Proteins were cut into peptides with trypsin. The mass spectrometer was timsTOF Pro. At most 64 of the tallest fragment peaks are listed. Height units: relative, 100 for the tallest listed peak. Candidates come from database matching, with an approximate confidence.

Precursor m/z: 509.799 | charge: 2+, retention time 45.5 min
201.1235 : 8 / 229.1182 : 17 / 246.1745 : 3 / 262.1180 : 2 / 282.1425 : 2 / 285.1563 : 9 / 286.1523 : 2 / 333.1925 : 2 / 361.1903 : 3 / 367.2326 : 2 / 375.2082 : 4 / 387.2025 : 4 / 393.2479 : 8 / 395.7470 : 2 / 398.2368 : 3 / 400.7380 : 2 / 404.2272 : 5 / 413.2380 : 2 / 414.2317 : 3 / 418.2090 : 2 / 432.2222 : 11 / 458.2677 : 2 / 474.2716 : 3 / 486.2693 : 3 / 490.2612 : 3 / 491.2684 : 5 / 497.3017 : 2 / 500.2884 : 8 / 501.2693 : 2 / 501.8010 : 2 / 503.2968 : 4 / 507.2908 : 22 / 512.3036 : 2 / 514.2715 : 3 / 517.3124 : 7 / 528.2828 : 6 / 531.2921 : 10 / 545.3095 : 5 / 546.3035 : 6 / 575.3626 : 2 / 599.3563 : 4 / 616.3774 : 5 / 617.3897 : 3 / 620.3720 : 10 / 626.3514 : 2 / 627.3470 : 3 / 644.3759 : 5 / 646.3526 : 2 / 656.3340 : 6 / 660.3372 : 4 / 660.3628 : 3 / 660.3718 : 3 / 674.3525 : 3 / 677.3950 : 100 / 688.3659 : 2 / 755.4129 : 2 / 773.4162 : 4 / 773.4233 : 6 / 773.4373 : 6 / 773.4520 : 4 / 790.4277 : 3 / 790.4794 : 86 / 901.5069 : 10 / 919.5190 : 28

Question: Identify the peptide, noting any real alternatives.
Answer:
  VEIGLNFVK - 99%

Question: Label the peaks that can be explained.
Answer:
677.3950	y6
790.4794	y7
919.5190	y8
507.2908	y4
229.1182	b2
432.2222	int GLNF
901.5069	y8-18
620.3720	y5
285.1563	int GLN
201.1235	a2
393.2479	y3
773.4520	y7-17
773.4162	b7
490.2612	y4-17
474.2716	int LNFV
398.2368	int IGLN
660.3718	y6-17
395.7470	y7^2
262.1180	int NF
626.3514	b6
755.4129	b7-18
413.2380	int EIGL
512.3036	b5